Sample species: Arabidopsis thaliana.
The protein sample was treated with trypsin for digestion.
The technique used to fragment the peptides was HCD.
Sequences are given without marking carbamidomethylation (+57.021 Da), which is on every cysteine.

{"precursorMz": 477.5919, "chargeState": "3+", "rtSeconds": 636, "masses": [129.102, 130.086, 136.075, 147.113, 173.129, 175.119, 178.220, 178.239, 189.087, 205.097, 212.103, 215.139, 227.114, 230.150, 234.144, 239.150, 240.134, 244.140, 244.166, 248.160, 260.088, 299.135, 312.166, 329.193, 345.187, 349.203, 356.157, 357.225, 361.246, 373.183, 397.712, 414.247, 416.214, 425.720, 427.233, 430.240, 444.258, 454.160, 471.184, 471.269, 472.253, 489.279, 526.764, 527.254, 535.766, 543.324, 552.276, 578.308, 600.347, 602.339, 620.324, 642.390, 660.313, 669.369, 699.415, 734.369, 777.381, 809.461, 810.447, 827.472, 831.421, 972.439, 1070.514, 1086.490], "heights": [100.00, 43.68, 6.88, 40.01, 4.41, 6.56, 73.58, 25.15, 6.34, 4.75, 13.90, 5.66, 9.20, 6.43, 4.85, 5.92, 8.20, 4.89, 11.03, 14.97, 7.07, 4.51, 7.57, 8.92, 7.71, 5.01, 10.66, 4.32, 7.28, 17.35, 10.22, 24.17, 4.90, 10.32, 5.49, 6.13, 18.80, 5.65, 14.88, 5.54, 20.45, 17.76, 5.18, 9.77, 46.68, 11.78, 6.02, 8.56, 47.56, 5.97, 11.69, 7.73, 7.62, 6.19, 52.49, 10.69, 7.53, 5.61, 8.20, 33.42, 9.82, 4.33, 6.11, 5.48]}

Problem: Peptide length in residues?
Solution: Its length is 13 residues.

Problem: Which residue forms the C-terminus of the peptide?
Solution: Lysine (K)

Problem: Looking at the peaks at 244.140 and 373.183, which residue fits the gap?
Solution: The step is 129.043; glutamate (E) has residue mass 129.043 and matches it.

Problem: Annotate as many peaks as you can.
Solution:
y(1) +K 147.113
y(2) +T 248.160
y(3) +L 361.246
y(6) +SGD 620.324
y(7) +N 734.369
y(8) +P 831.421
y(8)(2+) 416.214
b(2) +SR 244.140
b(3) +E 373.183
b(4) +V 472.253
b(5) +K 600.347
b(6)(2+) +P 349.203
b(10) 1070.514
b(10)(2+) 535.766
y(1)-H2O 129.102
y(1)-NH3 130.086
y(2)-H2O 230.150
b(2)-NH3 227.114
b(3)-NH3 356.157
b(7)-NH3(2+) 397.712
b(10)-H2O(2+) 526.764
b(10)-NH3(2+) 527.254
a(3) 345.187
a(4) 444.258
internal SGD 260.088
internal PNS 299.135
internal KPNS 427.233
internal PNSGD 471.184

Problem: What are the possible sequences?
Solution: SREVKPNSGDLTK
P(correct): 99%

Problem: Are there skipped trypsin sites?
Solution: 1 found, after R2.

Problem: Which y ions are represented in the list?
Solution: y1, y2, y3, y6, y7 and y8.

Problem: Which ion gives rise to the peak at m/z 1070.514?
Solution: Assignment for m/z 1070.514: b(10), i.e. the first 10 residues (SREVKPNSGD), charge 1+.